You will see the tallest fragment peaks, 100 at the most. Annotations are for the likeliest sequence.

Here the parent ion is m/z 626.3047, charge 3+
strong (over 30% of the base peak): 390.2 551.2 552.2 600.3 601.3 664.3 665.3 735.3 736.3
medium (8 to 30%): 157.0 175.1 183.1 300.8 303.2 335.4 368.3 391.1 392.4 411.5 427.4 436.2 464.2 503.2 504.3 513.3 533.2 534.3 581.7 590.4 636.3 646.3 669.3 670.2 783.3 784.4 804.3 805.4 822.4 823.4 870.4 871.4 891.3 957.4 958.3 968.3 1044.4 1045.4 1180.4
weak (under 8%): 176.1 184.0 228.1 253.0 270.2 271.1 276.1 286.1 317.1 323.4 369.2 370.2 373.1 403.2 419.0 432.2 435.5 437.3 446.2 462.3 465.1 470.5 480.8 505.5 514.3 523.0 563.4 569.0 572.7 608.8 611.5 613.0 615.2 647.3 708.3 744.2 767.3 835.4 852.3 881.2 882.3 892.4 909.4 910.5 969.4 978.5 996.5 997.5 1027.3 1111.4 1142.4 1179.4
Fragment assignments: y1-H2O at 157.0, y1 at 175.1, y2-NH3 at 286.1, y5²⁺ at 300.8, y2 at 303.2, b1 at 317.1, b5²⁺ at 368.3, y3-NH3 at 373.1, y3 at 390.2, y3 13C at 391.1, y7-H3PO4²⁺ at 392.4, a2 at 436.2, b2 at 464.2, y4 at 503.2, b3-H2O at 533.2, b3-H2O 13C at 534.3, b3 at 551.2, b3 13C at 552.2, b10-H3PO4²⁺ at 590.4, y5 at 600.3, y5 13C at 601.3, a4 at 636.3, b4-H2O at 646.3, b4-H2O 13C at 647.3, b4 at 664.3, y6-H3PO4 at 669.3, b5 at 735.3, y6 at 767.3, y7-H3PO4 at 783.3, b6-H2O at 804.3, b6 at 822.4, y8-H3PO4 at 870.4, b7 at 909.4, y9-H3PO4 at 957.4, y8 at 968.3, y8 13C at 969.4, b8-H2O at 978.5, b8 at 996.5, y10-H3PO4 at 1044.4, y10-H3PO4 13C at 1045.4, y10 at 1142.4, b10-H3PO4 at 1179.4
Match: (tmt)-SFSLASSSNS(ph)PISQR [0.99]
Formula: C73[13C]4H127N21[15N]O30P | Error: -0.4 ppm | Bond coverage: 14 of 14 | Protein: Oxysterol-binding protein-related protein 11 (OSBPL11, Q9BXB4) | Position in protein: 172-186 | Species: Homo sapiens | Observed mass: 1875.892 Da | Residues the ladder does not order: none

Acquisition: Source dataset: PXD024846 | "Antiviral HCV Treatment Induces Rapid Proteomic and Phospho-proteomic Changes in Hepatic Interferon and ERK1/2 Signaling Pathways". The sample was obtained from Homo sapiens. Conditions of this sample: material: liver biopsy; clinical group: chronic hepatitis C virus infection; treatment: before and after direct-acting antiviral therapy mixed in TMT plex. For these measurements the instrument was Orbitrap Fusion. Fragment tolerance: 0.5 m/z.